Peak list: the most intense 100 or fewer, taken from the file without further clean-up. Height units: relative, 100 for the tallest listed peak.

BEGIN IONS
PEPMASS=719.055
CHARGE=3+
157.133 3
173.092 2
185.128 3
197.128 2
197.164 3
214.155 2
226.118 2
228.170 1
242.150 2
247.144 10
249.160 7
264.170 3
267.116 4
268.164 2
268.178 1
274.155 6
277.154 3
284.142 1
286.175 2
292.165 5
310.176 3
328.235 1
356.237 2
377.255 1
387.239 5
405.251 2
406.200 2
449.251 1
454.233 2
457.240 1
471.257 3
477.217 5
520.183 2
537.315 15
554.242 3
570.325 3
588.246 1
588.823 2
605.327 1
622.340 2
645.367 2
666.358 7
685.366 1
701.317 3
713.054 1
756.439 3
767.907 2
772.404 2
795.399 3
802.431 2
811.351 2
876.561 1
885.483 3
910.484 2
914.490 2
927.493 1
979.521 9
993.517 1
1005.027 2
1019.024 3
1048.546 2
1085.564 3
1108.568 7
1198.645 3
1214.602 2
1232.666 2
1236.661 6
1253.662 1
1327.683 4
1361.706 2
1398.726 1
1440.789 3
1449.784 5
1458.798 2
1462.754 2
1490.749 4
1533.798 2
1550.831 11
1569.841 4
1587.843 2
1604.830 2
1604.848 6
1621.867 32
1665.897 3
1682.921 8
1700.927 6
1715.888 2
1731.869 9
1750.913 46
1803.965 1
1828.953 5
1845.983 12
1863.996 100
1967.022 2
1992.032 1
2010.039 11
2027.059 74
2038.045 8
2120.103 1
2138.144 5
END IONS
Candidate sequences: {"KYLEATGRKEIAEEARKY": 0.99}
Elemental formula: C95H155N27O30; Theoretical neutral mass: 2154.1433 Da; Cleavages seen: 14 of 17; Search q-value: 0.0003; Protein: Probable aconitate hydratase, mitochondrial (aco-2, P34455); Position in protein: 302-319; Taxon: Caenorhabditis elegans
Identified fragments:
157.133 int. IA-CO
173.092 int. AT
185.128 int. IA
249.160 int. YL-CO
264.170 a2
274.155 b2-H2O
277.154 int. YL
292.165 b2
310.176 y2
377.255 a3
387.239 b3-H2O
405.251 b3
406.200 int. YLE
449.251 y3-NH3
537.315 y4
588.823 b10^2+
605.327 b5
645.367 b11^2+
666.358 y5
713.054 precursor-H2O^3+
795.399 y6
802.431 y14-H2O^2+
914.490 b16-H2O^2+
979.521 y8
1005.027 y17-H2O^2+
1108.568 y9
1236.661 y10
1449.784 y12
1533.798 y13-NH3
1550.831 y13
1604.830 y14-NH3
1621.867 y14
1750.913 y15
1828.953 b16-NH3
1845.983 b16
1863.996 y16
2010.039 y17-NH3
2027.059 y17

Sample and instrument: The sample material stems from Caenorhabditis elegans. Conditions of this sample: strain: syp-4::ha(ie29); gfp::cosa-1(meIs8); genotype: HA-tagged SYP-4, GFP-tagged COSA-1; material: meiotic nuclei from germline; time: young adult (48 hours after L1); medium: peptone-enriched nematode growth medium with E. coli OP50; treatment: bait: anti-HA antibody (SYP-4::HA); extract: anti-HA immunoprecipitation, in-gel digestion. Digestion of the proteins employed chymotrypsin.